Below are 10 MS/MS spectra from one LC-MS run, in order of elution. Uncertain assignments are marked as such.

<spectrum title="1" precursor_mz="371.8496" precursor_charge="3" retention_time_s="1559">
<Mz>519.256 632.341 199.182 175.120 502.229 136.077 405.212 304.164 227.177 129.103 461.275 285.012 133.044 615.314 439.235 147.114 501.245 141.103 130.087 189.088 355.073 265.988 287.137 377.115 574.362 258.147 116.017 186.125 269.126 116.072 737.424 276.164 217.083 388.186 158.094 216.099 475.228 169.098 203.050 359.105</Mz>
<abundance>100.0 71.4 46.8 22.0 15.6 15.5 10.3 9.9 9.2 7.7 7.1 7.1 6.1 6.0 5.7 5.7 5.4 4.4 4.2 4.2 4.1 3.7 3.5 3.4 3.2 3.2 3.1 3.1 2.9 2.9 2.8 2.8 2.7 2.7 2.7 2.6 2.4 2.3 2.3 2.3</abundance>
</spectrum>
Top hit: C(cam)SEYLK(cam)EK, probability 0.40; alternatively other, probability 0.60
Fragment matches: 136.077 imm. Y, 129.103 y1-H2O+, 461.275 y3+, 133.044 a1+, 147.114 y1+, 130.087 y1-NH3+, 377.115 b3+, 574.362 y4+, 258.147 y2-H2O+, 737.424 y5+, 359.105 b3-H2O+

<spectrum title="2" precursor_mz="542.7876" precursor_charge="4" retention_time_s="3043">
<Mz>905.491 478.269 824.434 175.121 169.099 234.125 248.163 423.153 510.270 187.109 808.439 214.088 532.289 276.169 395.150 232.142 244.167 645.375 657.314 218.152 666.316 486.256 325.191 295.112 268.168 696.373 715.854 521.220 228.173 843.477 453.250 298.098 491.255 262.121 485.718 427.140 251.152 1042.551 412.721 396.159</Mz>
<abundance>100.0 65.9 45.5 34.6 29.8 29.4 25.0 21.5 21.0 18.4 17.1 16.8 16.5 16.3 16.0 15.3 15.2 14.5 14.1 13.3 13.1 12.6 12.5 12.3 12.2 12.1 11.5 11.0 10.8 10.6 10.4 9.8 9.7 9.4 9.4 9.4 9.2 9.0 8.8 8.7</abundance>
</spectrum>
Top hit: VKPAVNQVEC(cam)HPYLTQQR at M+1, probability 0.98
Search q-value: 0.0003 | Source protein: NADP-dependent oxidoreductase domain-containing protein (A0A8R2R3Z6) | Species: Bombyx mori
Fragment matches: 905.491 y7+, 175.121 y1+, 510.270 int(PAVNQ), 808.439 y6+, 532.289 y4+, 395.150 int(C(cam)HP), 645.375 y5+, 657.314 y10-H2O++, 666.316 y10++, 268.168 int(PAV), 715.854 y11++, 228.173 b2+, 453.250 y7++, 427.140 int(EC(cam)H), 1042.551 y8+

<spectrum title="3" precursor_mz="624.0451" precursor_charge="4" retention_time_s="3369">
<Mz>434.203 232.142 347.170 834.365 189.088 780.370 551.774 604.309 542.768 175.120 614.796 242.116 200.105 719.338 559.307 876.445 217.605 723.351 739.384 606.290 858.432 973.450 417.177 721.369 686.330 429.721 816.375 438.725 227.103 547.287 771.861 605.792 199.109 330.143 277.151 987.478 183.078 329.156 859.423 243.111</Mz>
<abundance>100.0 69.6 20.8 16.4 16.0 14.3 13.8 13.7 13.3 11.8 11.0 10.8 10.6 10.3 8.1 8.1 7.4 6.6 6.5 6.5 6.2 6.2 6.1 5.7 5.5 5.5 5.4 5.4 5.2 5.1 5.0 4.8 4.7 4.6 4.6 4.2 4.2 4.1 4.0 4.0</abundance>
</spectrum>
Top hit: STAQAELDHHLNQNVDDGISN(deam)GR at M+1, probability 0.70; alternatively other, probability 0.30
Fragment matches: 434.203 y4+, 232.142 y2+, 347.170 y3+, 834.365 y8+, 189.088 b2+, 780.370 b14++, 604.309 y6+, 175.120 y1+, 242.116 b3-H2O+, 200.105 int(AQ), 719.338 y7+, 217.605 y4++, 723.351 b13++, 973.450 b18++, 417.177 y4-NH3+, 816.375 b8+, 547.287 y5+, 771.861 b14-NH3++, 330.143 y3-NH3+, 243.111 int(NQ)

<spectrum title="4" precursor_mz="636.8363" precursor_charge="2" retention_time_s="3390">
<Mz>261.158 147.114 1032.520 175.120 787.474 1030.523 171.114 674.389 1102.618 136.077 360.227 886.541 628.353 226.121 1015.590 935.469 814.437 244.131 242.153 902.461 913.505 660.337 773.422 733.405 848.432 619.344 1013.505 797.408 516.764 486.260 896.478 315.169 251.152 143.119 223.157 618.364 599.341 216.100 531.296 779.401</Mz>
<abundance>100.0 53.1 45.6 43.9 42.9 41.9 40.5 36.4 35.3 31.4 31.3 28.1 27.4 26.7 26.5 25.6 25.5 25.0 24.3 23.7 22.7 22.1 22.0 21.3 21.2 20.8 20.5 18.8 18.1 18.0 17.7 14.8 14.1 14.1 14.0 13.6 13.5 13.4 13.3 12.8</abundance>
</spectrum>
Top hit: LQQEIEELNR at M+1, probability 0.99
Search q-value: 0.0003
Fragment matches: 175.120 y1+, 1030.523 y8+, 242.153 b2+, 902.461 y7+, 660.337 y5+, 773.422 y6+, 1013.505 y8-NH3+, 531.296 y4+

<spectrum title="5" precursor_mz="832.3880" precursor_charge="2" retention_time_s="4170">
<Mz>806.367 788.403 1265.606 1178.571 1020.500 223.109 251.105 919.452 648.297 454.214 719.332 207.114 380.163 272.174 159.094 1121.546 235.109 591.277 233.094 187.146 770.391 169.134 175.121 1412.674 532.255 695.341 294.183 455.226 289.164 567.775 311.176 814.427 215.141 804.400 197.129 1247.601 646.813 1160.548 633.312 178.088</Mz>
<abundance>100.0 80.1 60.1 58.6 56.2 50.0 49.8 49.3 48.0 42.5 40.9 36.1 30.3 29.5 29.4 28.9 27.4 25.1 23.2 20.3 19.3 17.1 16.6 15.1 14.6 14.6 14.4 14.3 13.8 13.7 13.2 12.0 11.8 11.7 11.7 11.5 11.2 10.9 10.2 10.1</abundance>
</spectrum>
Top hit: YSFSGTTLSAGHC(cam)FK at M+1, probability 0.99
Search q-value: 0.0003 | Source protein: Immunoglobulin domain-containing protein (A0A8R2C6M8) | Species: Bombyx mori
Fragment matches: 806.367 y7+, 1265.606 y12+, 1178.571 y11+, 1020.500 y9+, 223.109 a2+, 251.105 b2+, 919.452 y8+, 648.297 y5+, 454.214 y3+, 719.332 y6+, 207.114 int(SF-CO), 380.163 b3-H2O+, 1121.546 y10+, 235.109 int(SF), 591.277 y4+, 233.094 b2-H2O+, 187.146 int(TL-CO), 1412.674 y13+, 294.183 y2+, 215.141 int(TL), 197.129 int(TL-H2O), 1247.601 y12-H2O+

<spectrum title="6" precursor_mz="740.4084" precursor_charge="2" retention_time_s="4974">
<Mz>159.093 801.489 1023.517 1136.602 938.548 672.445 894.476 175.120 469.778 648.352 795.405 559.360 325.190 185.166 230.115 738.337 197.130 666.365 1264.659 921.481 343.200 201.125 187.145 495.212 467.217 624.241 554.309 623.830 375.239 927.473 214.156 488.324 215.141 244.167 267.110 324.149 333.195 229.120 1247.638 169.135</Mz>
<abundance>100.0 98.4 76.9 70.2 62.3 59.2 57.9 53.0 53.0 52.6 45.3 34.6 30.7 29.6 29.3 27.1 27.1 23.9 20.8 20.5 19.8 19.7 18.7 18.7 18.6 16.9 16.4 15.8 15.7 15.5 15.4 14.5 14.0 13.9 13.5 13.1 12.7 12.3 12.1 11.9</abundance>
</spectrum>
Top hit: ITQLEVENTYLR at M+1, probability 0.90
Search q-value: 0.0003
Fragment matches: 1023.517 y8+, 1136.602 y9+, 894.476 y7+, 175.120 y1+, 648.352 y5-H2O+, 795.405 y6+, 325.190 b3-H2O+, 230.115 int(TQ), 197.130 b2-H2O+, 666.365 y5+, 1264.659 y10+, 343.200 b3+, 201.125 int(EV-CO), 187.145 a2+, 623.830 y10-H2O++, 215.141 b2+, 229.120 int(EV), 1247.638 y10-NH3+

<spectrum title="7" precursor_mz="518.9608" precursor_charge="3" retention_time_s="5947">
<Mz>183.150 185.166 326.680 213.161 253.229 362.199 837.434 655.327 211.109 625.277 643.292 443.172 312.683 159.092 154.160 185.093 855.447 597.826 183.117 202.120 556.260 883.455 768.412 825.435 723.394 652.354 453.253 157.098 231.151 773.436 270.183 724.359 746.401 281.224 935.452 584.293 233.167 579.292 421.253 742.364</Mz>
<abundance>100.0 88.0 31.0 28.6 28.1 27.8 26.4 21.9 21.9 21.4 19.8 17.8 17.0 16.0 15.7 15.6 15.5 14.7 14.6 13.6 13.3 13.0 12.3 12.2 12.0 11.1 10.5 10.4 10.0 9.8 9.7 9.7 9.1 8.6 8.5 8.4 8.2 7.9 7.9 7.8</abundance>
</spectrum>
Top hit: VLFPTLHEEDLIK at M+1, probability 0.75; alternatively other, probability 0.25
Fragment matches: 185.166 a2+, 213.161 b2+, 597.826 y10++, 883.455 y7+, 746.401 y6+

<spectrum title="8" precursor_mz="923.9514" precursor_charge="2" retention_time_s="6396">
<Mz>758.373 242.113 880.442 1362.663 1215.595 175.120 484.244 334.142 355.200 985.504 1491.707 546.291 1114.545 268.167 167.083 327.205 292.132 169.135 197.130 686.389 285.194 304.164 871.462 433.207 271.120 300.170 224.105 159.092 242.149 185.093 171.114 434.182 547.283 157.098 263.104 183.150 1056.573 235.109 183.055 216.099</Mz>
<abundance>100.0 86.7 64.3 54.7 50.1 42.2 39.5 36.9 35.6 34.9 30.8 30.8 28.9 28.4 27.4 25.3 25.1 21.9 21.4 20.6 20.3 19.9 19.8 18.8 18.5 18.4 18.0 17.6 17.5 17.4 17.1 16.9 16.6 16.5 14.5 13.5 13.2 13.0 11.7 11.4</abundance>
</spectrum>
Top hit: (carb)-AAGLEFTENLPDIEER, probability 0.65; alternatively other, probability 0.35
Fragment matches: 758.373 y6+, 1362.663 y11+, 1215.595 y10+, 175.120 y1+, 985.504 y8+, 1491.707 y12+, 546.291 y4+, 1114.545 y9+, 304.164 y2+, 871.462 y7+, 433.207 y3+, 171.114 int(GL)

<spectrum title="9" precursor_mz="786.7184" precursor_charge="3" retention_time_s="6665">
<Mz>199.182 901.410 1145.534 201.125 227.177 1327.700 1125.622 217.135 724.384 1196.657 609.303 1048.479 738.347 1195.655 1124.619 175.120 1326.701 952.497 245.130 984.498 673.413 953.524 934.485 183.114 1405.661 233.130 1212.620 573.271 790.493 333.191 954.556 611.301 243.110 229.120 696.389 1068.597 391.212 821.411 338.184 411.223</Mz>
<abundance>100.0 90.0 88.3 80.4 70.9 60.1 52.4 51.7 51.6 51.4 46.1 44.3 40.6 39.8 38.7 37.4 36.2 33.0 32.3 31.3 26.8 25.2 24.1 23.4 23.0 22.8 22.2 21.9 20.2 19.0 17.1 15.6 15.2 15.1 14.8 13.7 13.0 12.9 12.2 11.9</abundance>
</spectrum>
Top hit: EVPGVHYGLPYPFYEFETGR at M+1, probability 0.90
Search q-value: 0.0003
Fragment matches: 901.410 y7+, 1145.534 y9+, 201.125 a2+, 217.135 int(PF-CO), 609.303 y5+, 1048.479 y8+, 738.347 y6+, 175.120 y1+, 952.497 b9+, 245.130 int(PF), 934.485 b9-H2O+, 1405.661 y11+, 1212.620 b11+, 573.271 y9++, 333.191 y3+, 611.301 int(PGVHYG), 229.120 b2+, 391.212 int(PGVH)

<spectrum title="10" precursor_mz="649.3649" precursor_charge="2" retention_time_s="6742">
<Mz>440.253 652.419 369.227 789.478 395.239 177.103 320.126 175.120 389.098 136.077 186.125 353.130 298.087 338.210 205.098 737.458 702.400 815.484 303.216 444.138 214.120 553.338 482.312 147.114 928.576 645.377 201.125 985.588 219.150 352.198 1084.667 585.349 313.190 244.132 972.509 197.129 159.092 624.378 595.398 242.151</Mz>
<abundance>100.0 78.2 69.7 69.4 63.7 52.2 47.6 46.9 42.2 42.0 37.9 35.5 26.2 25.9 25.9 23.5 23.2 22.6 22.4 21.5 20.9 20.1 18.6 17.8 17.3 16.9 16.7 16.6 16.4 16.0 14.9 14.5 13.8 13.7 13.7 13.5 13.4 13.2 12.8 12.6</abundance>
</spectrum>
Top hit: GFDLQLALPVD(-h2o)K, probability 0.85; alternatively other, probability 0.15
Precursor error: +5.7 ppm | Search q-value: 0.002
Fragment matches: 440.253 y4+, 177.103 a2+, 320.126 b3+, 205.098 b2+, 737.458 y7+, 553.338 y5+, 147.114 y1+, 313.190 int(QLA), 244.132 y2+, 624.378 y6+

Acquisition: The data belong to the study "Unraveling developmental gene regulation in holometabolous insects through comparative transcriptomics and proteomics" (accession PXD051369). The sample was sourced from Bombyx mori. Recorded for this sample: material: whole animal; time: egg, freshly laid (white); stage: egg. The sample was digested using trypsin. Acquisition: HCD on Orbitrap Exploris 480.